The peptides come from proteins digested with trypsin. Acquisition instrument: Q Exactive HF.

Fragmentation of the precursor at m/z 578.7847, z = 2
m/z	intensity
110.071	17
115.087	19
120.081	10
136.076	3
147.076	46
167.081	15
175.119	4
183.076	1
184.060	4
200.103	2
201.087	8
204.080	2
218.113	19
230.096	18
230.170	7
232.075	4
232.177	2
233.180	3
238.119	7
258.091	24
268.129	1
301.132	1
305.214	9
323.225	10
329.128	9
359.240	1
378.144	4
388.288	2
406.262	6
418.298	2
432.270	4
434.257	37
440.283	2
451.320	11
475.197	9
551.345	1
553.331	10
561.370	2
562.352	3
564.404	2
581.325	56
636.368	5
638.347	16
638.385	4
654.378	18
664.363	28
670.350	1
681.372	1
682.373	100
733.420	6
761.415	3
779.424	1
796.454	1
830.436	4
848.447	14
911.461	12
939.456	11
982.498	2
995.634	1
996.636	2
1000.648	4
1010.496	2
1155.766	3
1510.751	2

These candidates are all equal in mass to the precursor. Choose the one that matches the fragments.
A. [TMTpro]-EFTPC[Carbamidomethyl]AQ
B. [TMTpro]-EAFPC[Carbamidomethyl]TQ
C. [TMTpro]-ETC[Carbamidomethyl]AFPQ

A, peptide [TMTpro]-EFTPC[Carbamidomethyl]AQ. The number of matched b and y ions is 10 for A, 3 for B and 3 for C.

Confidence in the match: confident, 99%
Matched peaks: [(147.08, "y1"), (218.11, "y2"), (378.14, "y3"), (475.20, "y4"), (434.26, "b1"), (581.33, "b2"), (682.37, "b3"), (779.42, "b4"), (939.46, "b5"), (1010.50, "b6"), (200.10, "y2-H2O"), (201.09, "y2-NH3"), (664.36, "b3-H2O"), (761.42, "b4-H2O"), (406.26, "a1"), (553.33, "a2"), (654.38, "a3"), (911.46, "a5"), (982.50, "a6"), (204.08, "int. C[Carbamidomethyl]A-CO"), (230.10, "int. PC[Carbamidomethyl]-CO"), (232.08, "int. C[Carbamidomethyl]A"), (258.09, "int. PC[Carbamidomethyl]"), (329.13, "int. PC[Carbamidomethyl]A"), (120.08, "immonium F"), (305.21, "tag ion")]